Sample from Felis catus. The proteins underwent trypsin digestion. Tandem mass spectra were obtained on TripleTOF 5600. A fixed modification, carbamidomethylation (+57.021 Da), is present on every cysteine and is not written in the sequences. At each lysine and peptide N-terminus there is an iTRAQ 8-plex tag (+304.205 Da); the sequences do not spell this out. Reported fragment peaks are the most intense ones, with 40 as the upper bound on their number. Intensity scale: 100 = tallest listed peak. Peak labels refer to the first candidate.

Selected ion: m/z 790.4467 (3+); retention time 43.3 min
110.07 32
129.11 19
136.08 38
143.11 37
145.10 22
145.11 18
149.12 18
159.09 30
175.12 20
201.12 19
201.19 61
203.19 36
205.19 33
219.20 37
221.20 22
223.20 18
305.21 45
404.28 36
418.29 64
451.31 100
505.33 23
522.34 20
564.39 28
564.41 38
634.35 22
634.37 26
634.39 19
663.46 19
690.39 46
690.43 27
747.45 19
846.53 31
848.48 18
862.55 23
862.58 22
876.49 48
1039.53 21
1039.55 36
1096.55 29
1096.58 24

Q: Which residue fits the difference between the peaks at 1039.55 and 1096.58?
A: The gap equals 57.03 and corresponds to glycine (G), which has a residue mass of 57.02.

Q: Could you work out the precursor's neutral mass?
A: The expression (m/z − 1.00728) × 3 evaluates to 2368.318 Da.

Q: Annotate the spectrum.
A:
  136.08 immonium Y
  159.09 immonium W
  305.21 intact tag
  451.31 y(1)
  505.33 b(2)
  564.41 y(2)
  663.46 y(3)
  862.58 y(5)
  876.49 b(5)
  1039.55 b(6)
  1096.58 b(7)

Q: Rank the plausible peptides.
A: SIGQWYGPNTVAQVLK, 0.98

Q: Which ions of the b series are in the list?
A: b2, b5, b6 and b7.